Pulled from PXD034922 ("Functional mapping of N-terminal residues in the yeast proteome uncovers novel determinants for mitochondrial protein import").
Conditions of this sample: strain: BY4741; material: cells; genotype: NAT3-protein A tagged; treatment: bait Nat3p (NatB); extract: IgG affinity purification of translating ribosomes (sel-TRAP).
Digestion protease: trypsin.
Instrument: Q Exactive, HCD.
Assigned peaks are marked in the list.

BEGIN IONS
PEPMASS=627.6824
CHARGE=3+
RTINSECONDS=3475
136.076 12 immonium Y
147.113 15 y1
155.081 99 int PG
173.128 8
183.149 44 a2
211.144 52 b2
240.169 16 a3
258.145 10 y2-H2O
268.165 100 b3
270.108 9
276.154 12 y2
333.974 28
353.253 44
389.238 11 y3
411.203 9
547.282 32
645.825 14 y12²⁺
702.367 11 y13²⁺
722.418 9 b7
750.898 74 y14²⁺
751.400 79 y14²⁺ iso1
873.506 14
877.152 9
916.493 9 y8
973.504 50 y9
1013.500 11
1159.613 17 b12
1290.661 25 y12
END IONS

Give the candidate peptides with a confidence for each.
IPGIPLMSVGGHAYVIEK (confidence 0.99)